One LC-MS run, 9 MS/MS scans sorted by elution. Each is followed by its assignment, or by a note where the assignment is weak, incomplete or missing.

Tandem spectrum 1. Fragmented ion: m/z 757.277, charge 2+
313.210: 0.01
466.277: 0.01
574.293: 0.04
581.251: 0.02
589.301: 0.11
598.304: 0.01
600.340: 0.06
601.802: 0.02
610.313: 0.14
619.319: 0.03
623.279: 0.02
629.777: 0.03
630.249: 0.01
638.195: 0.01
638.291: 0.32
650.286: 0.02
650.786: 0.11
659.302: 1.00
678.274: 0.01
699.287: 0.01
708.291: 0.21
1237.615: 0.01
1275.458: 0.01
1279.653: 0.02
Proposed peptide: no peptide assigned

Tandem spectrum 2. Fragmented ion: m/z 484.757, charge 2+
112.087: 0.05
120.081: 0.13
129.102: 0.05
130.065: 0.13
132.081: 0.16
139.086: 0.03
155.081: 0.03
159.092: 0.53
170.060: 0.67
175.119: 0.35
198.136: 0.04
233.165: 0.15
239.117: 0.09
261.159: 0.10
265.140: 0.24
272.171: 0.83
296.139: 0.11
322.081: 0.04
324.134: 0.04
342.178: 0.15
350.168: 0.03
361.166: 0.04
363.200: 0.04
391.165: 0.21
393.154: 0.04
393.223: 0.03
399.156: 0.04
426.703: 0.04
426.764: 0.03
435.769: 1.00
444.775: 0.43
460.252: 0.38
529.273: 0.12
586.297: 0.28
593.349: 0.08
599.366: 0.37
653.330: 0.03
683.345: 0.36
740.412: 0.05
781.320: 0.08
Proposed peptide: unidentified

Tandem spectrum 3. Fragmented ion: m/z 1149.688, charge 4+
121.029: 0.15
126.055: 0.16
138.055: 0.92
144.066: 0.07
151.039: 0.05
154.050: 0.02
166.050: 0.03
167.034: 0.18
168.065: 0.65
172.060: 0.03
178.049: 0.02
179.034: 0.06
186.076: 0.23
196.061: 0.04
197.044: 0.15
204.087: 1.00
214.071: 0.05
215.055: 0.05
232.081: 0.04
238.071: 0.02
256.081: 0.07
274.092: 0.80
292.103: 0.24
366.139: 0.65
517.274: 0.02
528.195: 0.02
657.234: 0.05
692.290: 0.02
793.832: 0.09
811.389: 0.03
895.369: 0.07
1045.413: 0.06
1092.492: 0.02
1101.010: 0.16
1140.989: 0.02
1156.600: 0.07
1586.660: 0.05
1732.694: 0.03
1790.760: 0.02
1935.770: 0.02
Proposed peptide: unidentified

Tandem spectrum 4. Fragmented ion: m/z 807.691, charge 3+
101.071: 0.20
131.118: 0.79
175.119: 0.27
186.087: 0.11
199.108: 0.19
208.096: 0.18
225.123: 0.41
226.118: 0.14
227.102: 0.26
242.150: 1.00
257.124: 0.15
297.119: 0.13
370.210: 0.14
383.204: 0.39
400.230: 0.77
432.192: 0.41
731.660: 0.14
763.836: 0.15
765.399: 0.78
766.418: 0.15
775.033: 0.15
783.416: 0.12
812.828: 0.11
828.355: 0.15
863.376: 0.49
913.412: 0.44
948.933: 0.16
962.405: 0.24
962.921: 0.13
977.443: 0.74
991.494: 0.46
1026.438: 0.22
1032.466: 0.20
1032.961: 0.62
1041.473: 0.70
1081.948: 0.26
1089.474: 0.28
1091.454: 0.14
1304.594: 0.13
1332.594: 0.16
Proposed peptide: no confident match

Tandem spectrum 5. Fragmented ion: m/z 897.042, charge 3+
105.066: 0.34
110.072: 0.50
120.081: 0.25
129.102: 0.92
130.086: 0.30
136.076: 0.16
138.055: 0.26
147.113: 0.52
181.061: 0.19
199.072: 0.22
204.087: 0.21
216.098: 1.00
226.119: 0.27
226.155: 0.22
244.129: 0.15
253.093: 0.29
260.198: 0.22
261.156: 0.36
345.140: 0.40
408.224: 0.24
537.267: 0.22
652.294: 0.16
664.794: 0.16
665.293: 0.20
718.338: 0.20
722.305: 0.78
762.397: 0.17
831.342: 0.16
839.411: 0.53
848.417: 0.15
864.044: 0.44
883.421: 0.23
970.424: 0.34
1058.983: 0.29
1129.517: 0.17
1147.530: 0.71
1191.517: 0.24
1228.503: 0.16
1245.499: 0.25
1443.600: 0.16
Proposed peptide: unidentified

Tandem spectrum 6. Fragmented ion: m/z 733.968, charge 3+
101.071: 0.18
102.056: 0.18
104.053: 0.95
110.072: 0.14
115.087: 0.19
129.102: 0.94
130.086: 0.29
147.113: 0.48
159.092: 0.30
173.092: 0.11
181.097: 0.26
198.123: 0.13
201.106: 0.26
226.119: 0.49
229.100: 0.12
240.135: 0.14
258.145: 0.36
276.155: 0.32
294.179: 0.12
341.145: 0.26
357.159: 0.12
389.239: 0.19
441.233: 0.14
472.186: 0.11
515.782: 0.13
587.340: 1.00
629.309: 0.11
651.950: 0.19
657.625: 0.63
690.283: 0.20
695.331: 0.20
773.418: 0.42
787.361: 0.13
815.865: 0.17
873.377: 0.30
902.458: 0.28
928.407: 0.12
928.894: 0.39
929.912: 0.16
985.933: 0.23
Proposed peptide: no confident match

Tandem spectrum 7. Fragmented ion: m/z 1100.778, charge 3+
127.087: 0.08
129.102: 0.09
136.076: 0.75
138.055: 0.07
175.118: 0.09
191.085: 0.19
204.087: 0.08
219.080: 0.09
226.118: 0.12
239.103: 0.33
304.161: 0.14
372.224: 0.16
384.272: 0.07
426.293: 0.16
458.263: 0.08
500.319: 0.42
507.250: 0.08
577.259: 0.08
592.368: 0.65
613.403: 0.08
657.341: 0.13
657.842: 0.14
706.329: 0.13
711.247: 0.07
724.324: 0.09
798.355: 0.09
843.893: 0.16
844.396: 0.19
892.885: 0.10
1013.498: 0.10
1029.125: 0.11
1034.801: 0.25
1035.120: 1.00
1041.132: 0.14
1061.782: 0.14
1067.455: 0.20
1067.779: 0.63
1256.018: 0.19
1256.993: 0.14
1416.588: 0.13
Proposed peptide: no confident match

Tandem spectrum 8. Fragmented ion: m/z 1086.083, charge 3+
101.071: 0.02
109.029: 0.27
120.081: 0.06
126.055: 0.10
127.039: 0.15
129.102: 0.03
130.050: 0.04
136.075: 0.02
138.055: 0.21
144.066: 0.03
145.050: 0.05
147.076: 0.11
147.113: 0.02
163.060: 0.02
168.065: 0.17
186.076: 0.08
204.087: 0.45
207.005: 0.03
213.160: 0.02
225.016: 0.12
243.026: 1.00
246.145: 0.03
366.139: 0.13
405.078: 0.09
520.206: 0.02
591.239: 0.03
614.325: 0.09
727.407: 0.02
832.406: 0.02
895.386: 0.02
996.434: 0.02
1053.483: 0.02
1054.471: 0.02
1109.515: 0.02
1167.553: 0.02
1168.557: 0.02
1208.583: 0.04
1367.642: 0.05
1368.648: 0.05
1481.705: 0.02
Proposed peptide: unidentified

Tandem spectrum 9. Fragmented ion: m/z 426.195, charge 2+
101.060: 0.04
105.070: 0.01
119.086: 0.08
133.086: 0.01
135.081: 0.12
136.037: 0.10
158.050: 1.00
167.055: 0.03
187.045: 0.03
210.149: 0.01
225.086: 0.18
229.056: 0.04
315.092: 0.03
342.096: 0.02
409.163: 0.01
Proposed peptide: FSAGPGC[Carbamidomethyl]R, 45%

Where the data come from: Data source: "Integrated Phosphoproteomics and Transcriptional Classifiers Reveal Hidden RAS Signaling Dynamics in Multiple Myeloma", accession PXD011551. The sample was obtained from Homo sapiens. Cells lysed in guanidine HCl, trypsin digested, desalted on C18, phosphopeptides enriched by Fe3+-IMAC; nanoLC 3.5 h gradient on C18, Q Exactive Plus, data-dependent HCD, label-free. Sample conditions: health: multiple myeloma; strain: AMO-1; extract: phosphopeptide enrichment (Fe3+-IMAC). Protease for the digest: trypsin. Fragmentation by HCD; spectra measured on Q Exactive Plus.